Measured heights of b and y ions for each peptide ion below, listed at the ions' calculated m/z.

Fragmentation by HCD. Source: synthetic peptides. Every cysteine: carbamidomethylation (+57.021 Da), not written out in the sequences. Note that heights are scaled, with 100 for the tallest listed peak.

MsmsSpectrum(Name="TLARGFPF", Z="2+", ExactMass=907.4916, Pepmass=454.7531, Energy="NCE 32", data=[(166.09, 1, "y1"), (215.14, 9, "b2"), (263.14, 74, "y2"), (323.69, 2, "b6^2"), (372.21, 3, "b7^2"), (442.28, 5, "b4"), (499.30, 11, "b5"), (623.33, 5, "y5"), (646.37, 97, "b6"), (694.37, 100, "y6"), (807.45, 13, "y7")])

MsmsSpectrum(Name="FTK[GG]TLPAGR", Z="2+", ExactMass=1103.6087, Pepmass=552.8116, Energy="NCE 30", data=[(175.12, 4, "y1"), (232.14, 5, "y2"), (249.12, 9, "b2"), (303.18, 6, "y3"), (400.23, 100, "y4"), (428.75, 43, "y7^2"), (479.28, 35, "y8^2"), (491.26, 16, "b3"), (513.31, 38, "y5"), (592.31, 5, "b4"), (614.36, 97, "y6"), (705.39, 6, "b5"), (856.50, 40, "y7"), (930.50, 1, "b8"), (957.55, 6, "y8")])

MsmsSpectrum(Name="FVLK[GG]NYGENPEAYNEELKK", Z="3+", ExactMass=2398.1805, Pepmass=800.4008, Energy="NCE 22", data=[(147.11, 8, "y1"), (247.14, 60, "b2"), (275.21, 3, "y2"), (360.23, 14, "b3"), (388.29, 2, "y3"), (462.25, 3, "y7^2"), (497.76, 9, "y8^2"), (590.29, 3, "b9^2"), (602.37, 23, "b4"), (610.81, 65, "y10^2"), (638.82, 3, "b10^2"), (667.83, 14, "y11^2"), (703.34, 3, "b11^2"), (716.41, 6, "b5"), (732.35, 3, "y12^2"), (738.86, 6, "b12^2"), (760.42, 14, "y6"), (760.86, 25, "y13^2"), (842.40, 23, "y14^2"), (879.47, 10, "b6"), (899.42, 70, "y15^2"), (923.48, 22, "y7"), (994.52, 26, "y8"), (1020.49, 68, "y16^2"), (1065.54, 12, "b8"), (1077.03, 100, "y17^2"), (1123.56, 9, "y9"), (1127.04, 8, "b18^2"), (1179.58, 15, "b9"), (1220.62, 24, "y10")])

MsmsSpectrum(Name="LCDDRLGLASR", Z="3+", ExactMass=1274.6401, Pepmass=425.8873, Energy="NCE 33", data=[(175.12, 7, "y1"), (262.15, 2, "y2"), (274.12, 2, "b2"), (333.19, 5, "y3"), (386.74, 20, "y7^2"), (444.26, 46, "y8^2"), (446.27, 2, "y4"), (501.77, 40, "y9^2"), (503.29, 11, "y5"), (581.79, 100, "y10^2"), (616.38, 7, "y6"), (830.38, 2, "b7")])

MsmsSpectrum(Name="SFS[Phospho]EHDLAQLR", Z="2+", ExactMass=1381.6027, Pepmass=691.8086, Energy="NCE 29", data=[(175.12, 24, "y1"), (235.11, 15, "b2"), (288.20, 12, "y2"), (402.11, 3, "b3"), (416.26, 19, "y3"), (426.74, 48, "y7^2"), (487.30, 49, "y4"), (491.26, 51, "y8^2"), (574.76, 29, "y9^2"), (600.38, 49, "y5"), (715.41, 100, "y6"), (852.47, 72, "y7"), (967.36, 3, "b8"), (981.51, 73, "y8")])

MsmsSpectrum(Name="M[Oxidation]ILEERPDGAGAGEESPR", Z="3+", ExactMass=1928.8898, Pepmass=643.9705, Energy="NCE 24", data=[(261.13, 16, "b2"), (359.20, 2, "y3"), (374.21, 8, "b3"), (401.69, 1, "y8^2"), (465.72, 2, "y10^2"), (488.25, 3, "y4"), (500.74, 2, "b8^2"), (503.25, 3, "b4"), (564.77, 2, "b10^2"), (571.76, 3, "y12^2"), (593.28, 3, "b11^2"), (617.29, 1, "y5"), (628.80, 2, "b12^2"), (632.30, 1, "b5"), (649.81, 5, "y13^2"), (657.31, 1, "b13^2"), (674.31, 9, "y6"), (714.33, 14, "y14^2"), (745.35, 1, "y7"), (778.85, 38, "y15^2"), (788.40, 1, "b6"), (802.37, 3, "y8"), (835.39, 100, "y16^2"), (891.93, 5, "y17^2"), (930.43, 5, "y10"), (1128.54, 2, "b10")])

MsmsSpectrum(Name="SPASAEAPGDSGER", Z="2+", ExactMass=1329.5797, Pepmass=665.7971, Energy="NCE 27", data=[(175.12, 3, "y1"), (185.09, 20, "b2"), (256.13, 31, "b3"), (343.16, 19, "b4"), (359.16, 5, "y7^2"), (414.20, 15, "b5"), (448.22, 16, "y4"), (543.24, 26, "b6"), (563.24, 1, "y5"), (573.75, 2, "y12^2"), (614.28, 35, "b7"), (620.26, 4, "y6"), (622.28, 18, "y13^2"), (717.32, 100, "y7"), (788.35, 41, "y8"), (883.38, 2, "b10"), (917.40, 34, "y9"), (988.43, 20, "y10"), (1075.47, 23, "y11"), (1146.50, 11, "y12")])

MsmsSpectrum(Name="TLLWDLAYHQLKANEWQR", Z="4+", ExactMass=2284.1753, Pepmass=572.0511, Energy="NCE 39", data=[(175.12, 41, "y1"), (215.14, 100, "b2"), (245.13, 6, "y3^2"), (303.18, 12, "y2"), (328.22, 5, "b3"), (466.24, 6, "y7^2"), (489.26, 39, "y3"), (552.96, 5, "y13^3"), (586.81, 9, "y9^2"), (591.30, 8, "y14^3"), (618.30, 29, "y4"), (655.34, 59, "y10^2"), (732.34, 41, "y5"), (736.87, 28, "y11^2"), (772.39, 28, "y12^2"), (803.38, 86, "y6"), (828.93, 21, "y13^2"), (886.45, 50, "y14^2"), (931.47, 72, "y7"), (979.49, 14, "y15^2"), (1044.56, 66, "y8"), (1172.62, 57, "y9"), (1309.68, 27, "y10"), (1472.74, 9, "y11")])

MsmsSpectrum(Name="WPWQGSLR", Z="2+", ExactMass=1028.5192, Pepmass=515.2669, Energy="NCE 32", data=[(175.12, 11, "y1"), (284.14, 24, "b2"), (288.20, 4, "y2"), (373.70, 4, "y6^2"), (375.24, 4, "y3"), (422.23, 85, "y7^2"), (432.26, 58, "y4"), (470.22, 8, "b3"), (560.32, 100, "y5"), (598.28, 2, "b4"), (746.39, 73, "y6"), (843.45, 83, "y7")])

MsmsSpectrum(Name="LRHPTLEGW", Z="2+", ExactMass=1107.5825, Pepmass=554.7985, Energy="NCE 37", data=[(205.10, 100, "y1"), (252.66, 2, "b4^2"), (262.12, 89, "y2"), (270.19, 59, "b2"), (303.18, 54, "b5^2"), (359.72, 15, "b6^2"), (391.16, 4, "y3"), (407.25, 83, "b3"), (424.24, 18, "b7^2"), (452.75, 8, "b8^2"), (498.26, 5, "y8^2"), (504.30, 4, "b4"), (605.35, 39, "b5"), (718.44, 39, "b6"), (839.40, 1, "y7"), (847.48, 60, "b7"), (904.50, 43, "b8"), (995.51, 2, "y8")])